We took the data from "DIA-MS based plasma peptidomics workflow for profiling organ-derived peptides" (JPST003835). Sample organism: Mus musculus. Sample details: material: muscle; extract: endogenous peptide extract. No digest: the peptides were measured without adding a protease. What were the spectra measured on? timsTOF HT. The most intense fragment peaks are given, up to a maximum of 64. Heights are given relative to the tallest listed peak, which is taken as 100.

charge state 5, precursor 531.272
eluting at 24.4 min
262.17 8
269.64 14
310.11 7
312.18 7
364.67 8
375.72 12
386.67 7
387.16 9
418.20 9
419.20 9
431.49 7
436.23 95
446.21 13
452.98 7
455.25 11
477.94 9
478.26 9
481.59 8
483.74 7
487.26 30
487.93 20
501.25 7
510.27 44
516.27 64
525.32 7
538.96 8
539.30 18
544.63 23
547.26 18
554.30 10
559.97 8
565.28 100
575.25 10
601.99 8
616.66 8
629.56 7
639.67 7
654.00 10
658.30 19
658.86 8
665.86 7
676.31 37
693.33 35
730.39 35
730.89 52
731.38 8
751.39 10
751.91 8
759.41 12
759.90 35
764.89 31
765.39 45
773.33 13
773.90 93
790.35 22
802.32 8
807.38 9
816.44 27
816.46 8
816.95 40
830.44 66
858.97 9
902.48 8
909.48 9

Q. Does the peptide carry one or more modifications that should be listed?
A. Yes. The peptide carries the following: acetylation on the N-terminus.

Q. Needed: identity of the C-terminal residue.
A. Residue: phenylalanine (F).

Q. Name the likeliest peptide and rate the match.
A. [Acetyl]-TTHRLVMVRHGESLWNQENRF
Certainty: confident
Other possibilities: none close

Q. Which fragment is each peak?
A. 269.64: b4++; 375.72: b6++; 419.20: y3-NH3; 436.23: y3; 487.26: b12+++; 516.27: b13+++; 547.26: y4-H2O; 565.28: y4; 654.00: b16+++; 665.86: b11++; 676.31: y5-NH3; 693.33: y5; 730.39: b12++; 730.89: b12++ 13C; 764.89: b13-H2O++; 765.39: b13-NH3++; 773.90: b13++; 790.35: y6-NH3; 807.38: y6; 830.44: b14++

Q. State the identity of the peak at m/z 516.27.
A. The peak at m/z 516.27 is assigned to b13+++, which represents the first 13 residues (TTHRLVMVRHGES), charge 3+.

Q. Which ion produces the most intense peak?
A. m/z 565.28, ion y4, the last 4 residues (ENRF), charge 1+.